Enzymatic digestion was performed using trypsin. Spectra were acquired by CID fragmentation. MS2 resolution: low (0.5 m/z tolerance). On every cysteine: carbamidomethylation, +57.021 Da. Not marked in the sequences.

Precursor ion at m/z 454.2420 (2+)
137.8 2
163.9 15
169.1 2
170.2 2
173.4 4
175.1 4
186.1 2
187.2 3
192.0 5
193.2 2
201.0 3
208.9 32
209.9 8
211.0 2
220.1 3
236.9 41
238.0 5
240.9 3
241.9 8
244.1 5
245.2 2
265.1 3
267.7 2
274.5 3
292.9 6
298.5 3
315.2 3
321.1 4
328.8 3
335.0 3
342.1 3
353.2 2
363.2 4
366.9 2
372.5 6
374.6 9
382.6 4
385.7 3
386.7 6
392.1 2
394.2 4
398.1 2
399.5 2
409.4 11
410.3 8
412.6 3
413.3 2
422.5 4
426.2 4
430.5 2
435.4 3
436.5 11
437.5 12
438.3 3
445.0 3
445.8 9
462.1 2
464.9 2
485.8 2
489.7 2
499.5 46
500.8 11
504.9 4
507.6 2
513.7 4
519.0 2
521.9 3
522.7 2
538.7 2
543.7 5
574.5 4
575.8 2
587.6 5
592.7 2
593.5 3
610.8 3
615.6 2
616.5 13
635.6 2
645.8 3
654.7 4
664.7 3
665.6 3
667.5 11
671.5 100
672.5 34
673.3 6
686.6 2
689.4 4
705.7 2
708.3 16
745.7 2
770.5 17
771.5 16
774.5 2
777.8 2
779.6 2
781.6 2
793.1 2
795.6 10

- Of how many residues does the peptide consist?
  It has 9 residues.

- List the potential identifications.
  HVGDLPGGR
Est. probability: 85%
Could also be: something unlisted [15%]

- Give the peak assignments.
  [(175.1, "y1"), (499.5, "y5"), (671.5, "y7"), (770.5, "y8"), (409.4, "b4"), (672.5, "y7 iso1")]